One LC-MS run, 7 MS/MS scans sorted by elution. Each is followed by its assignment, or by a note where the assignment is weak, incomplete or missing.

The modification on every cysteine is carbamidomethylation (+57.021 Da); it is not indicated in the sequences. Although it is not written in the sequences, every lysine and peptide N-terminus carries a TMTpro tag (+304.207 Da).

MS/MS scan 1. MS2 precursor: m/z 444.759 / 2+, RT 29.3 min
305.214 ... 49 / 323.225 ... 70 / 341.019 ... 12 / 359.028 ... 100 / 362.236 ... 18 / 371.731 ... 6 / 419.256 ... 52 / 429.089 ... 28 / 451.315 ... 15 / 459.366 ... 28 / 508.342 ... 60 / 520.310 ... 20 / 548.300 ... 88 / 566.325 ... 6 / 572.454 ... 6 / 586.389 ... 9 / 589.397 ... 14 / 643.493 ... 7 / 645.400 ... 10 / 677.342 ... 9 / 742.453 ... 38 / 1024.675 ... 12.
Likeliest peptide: no confident match

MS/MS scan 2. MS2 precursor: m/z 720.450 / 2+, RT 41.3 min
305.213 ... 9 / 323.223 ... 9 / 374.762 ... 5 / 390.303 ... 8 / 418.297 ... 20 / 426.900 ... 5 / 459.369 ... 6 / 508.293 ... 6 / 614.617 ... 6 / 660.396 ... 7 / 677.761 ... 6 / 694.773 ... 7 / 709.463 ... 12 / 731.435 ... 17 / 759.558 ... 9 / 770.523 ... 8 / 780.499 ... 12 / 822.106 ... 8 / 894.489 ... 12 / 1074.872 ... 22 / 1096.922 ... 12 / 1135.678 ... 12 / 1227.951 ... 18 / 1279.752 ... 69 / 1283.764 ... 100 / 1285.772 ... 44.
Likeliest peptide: unidentified

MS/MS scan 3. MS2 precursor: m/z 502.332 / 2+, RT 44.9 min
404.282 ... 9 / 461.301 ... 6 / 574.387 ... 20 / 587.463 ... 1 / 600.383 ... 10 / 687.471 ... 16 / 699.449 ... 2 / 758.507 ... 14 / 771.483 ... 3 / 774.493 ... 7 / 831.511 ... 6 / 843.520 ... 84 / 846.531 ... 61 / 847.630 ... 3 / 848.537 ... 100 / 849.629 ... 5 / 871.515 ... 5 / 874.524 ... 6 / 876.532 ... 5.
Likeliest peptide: VGLIAAR, 90%
Peak identities: 404.282 b1; 461.301 b2; 574.387 b3; 600.383 y6; 687.471 b4; 758.507 b5

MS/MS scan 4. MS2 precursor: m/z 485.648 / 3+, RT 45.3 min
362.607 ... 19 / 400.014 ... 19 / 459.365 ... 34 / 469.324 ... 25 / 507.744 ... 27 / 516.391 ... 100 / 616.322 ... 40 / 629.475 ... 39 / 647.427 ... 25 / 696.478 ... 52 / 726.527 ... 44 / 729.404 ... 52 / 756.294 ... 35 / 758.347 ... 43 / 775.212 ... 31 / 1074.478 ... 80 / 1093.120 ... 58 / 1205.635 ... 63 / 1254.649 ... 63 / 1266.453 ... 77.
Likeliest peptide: none found

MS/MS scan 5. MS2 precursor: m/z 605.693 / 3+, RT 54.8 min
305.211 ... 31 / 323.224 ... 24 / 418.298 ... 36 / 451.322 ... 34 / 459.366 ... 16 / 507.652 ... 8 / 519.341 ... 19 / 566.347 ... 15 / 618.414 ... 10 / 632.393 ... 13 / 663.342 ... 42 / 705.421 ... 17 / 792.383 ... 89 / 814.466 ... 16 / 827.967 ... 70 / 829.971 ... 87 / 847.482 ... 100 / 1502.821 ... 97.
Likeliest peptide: LTVNDFVRDK, 95%
Peak identities: 305.211 intact tag; 418.298 b1; 451.322 y1; 519.341 b2; 566.347 y2; 618.414 b3; 705.421 y3-NH3; 847.482 b5

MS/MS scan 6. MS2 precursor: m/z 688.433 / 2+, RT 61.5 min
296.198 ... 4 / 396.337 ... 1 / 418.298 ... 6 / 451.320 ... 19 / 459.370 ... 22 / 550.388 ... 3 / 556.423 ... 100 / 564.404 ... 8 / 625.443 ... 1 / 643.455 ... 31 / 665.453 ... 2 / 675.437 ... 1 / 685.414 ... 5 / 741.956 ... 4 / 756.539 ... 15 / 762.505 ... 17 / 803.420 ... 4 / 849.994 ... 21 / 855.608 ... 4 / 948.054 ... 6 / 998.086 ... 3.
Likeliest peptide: no reliable match

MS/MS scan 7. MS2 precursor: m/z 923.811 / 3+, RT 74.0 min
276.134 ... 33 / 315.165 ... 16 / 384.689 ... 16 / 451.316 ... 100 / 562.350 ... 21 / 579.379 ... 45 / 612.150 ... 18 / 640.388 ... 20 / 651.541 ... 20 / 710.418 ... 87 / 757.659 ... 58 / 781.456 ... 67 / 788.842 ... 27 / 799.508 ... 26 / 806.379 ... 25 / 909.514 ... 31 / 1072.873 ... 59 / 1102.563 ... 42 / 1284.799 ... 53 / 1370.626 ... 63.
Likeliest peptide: no reliable match

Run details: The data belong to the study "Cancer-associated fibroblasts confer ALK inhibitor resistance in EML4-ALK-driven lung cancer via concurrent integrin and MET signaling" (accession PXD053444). organism=Homo sapiens. The sample: run type: fraction series; extract: whole proteome (no phospho-enrichment); tmt channels: vehicle (DMSO) or ALK inhibitor (AL1), monoculture or coculture with fibroblasts, 4 replicates each; fraction: 20. The digesting enzyme was trypsin. Tandem mass spectra were obtained on Q Exactive.